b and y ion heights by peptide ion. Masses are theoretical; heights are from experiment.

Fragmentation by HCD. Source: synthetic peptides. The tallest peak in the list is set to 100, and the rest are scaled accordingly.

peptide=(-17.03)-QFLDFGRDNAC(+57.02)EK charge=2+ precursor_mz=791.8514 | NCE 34
(147.11,45) y_1
(259.11,5) b_2
(276.16,27) y_2
(372.19,27) b_3
(436.19,37) y_3
(475.21,5) y_8++
(487.22,33) b_4
(507.22,13) y_4
(538.74,1) b_9++
(548.75,100) y_9++
(574.26,7) b_10++
(606.26,13) y_10++
(621.27,15) y_5
(634.29,5) b_5
(662.80,8) y_11++
(691.31,2) b_6
(736.29,7) y_6
(847.41,7) b_7
(892.39,3) y_7
(949.42,20) y_8
(962.44,21) b_8
(1076.48,24) b_9
(1096.48,14) y_9
(1147.52,29) b_10
(1211.51,16) y_10
(1307.55,20) b_11
(1324.59,1) y_11
(1436.59,18) b_12

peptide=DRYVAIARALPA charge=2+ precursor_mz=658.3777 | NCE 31
(187.11,21) y_2
(473.27,7) b_8++
(565.33,14) b_10++
(600.86,100) y_11++
(782.49,7) y_8
(1044.62,14) y_10

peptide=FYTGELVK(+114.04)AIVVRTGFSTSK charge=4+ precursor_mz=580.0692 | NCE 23
(147.11,3) y_1
(311.14,13) b_2
(398.90,1) y_11+++
(412.19,2) b_3
(491.77,4) y_9++
(503.29,18) y_13+++
(526.77,2) b_8++
(541.30,17) y_10++
(562.29,2) b_9++
(574.01,19) y_15+++
(597.85,18) y_11++
(598.25,3) b_5
(618.83,2) b_10++
(633.36,27) y_12++
(636.03,11) y_17+++
(668.37,2) b_11++
(669.71,100) y_18+++
(711.33,6) b_6
(724.07,19) y_19+++
(724.39,27) b_19+++
(754.43,20) y_13++
(795.95,3) b_13++
(803.97,5) y_14++
(810.40,4) b_7
(860.51,3) y_15++